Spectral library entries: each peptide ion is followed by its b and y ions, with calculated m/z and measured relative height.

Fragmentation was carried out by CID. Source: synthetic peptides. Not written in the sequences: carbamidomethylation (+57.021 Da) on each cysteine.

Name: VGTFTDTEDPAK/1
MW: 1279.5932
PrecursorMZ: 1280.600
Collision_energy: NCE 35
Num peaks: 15
430.23 9 y4
506.26 1 b5
559.27 3 y5
621.29 8 b6
660.32 38 y6
722.34 5 b7
775.35 11 y7
851.38 7 b8
876.39 12 y8
966.41 100 b9
1023.46 8 y9
1063.46 1 b10
1124.51 13 y10
1134.49 18 b11
1181.53 5 y11

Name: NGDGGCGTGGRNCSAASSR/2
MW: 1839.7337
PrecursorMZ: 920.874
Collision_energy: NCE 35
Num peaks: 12
349.18 1 y3
578.29 2 y6
640.79 2 y13 2+
720.81 2 y14 2+
738.32 2 y7
777.83 100 y16 2+
835.34 7 y17 2+
852.36 6 y8
863.85 2 y18 2+
989.39 2 b11
1263.46 2 b13
1350.49 1 b14

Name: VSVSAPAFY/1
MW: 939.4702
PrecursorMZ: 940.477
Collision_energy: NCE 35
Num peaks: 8
329.15 9 y2
444.25 1 b5
497.24 100 y4
568.28 9 y5
612.34 3 b7
655.31 7 y6
754.38 4 y7
759.40 14 b8

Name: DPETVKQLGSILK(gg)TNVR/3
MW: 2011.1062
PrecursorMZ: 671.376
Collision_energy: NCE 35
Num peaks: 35
274.19 4 y2
342.13 7 b3
366.21 15 y5 2+
388.23 15 y3
422.75 48 y6 2+
443.18 11 b4
456.25 4 b8 2+
479.30 19 y7 2+
489.28 89 y4
522.81 11 y8 2+
528.27 11 b10 2+
542.25 15 b5
551.32 11 y9 2+
584.81 19 b11 2+
607.86 7 y10 2+
641.36 22 b12 2+
731.42 100 y5
735.94 19 y12 2+
762.43 41 b13 2+
785.48 15 y13 2+
798.40 7 b7
812.95 11 b14 2+
836.00 33 y14 2+
844.50 70 y6
869.97 11 b15 2+
900.52 26 y15 2+
911.48 19 b8
919.50 15 b16 2+
957.58 7 y7
968.50 7 b9
1044.62 7 y8
1055.54 15 b10
1101.64 7 y9
1168.62 19 b11
1281.70 11 b12

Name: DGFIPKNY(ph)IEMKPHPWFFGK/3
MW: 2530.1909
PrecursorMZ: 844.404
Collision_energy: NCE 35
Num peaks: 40
320.12 36 b3
329.68 2 b6 2+
351.20 11 y3
386.70 2 b7 2+
433.21 8 b4
459.73 2 y7 2+
498.27 11 y4
508.26 15 y8 2+
530.26 2 b5
564.76 4 b9 2+
572.31 8 y9 2+
629.28 2 b10 2+
637.83 19 y10 2+
684.35 6 y5
694.80 8 b11 2+
702.35 8 y11 2+
758.85 4 b12 2+
772.40 8 b7
781.40 68 y6
807.38 6 b13 2+
875.90 25 b14 2+
880.41 6 y13 2+
918.46 6 y7
924.43 4 b15 2+
937.43 17 y14 2+
1001.48 100 y15 2+
1015.43 91 b8
1017.47 23 b16 2+
1091.01 9 b17 2+
1106.54 9 y17 2+
1128.51 8 b9
1143.61 13 y9
1164.54 15 b18 2+
1193.05 6 b19 2+
1208.59 4 y19 2+
1257.56 11 b10
1274.65 6 y10
1388.60 13 b11
1403.69 4 y11
1516.69 4 b12

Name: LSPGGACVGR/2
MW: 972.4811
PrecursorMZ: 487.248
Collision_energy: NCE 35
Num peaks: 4
201.12 2 b2
387.19 100 y8 2+
430.71 1 y9 2+
773.37 5 y8

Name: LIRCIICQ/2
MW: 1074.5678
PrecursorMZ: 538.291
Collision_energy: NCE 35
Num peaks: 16
227.18 10 b2
272.16 3 b4 2+
307.11 58 y2
383.28 16 b3
385.24 3 b6 2+
420.19 24 y3
425.21 6 y6 2+
465.26 59 b7 2+
481.75 3 y7 2+
543.31 2 b4
656.39 34 b5
693.31 11 y5
769.48 100 b6
849.41 21 y6
929.51 49 b7
962.49 2 y7

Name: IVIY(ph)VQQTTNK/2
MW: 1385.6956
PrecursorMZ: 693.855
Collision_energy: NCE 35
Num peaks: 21
213.16 4 b2
261.16 2 y2
326.24 4 b3
362.20 4 y3
409.72 1 y7 2+
463.25 14 y4
531.24 2 y8 2+
569.27 13 b4
587.78 100 y9 2+
591.31 14 y5
637.31 9 y10 2+
668.34 16 b5
719.37 22 y6
796.40 12 b6
818.44 19 y7
924.46 13 b7
1025.51 5 b8
1061.47 24 y8
1126.55 3 b9
1174.55 32 y9
1240.60 8 b10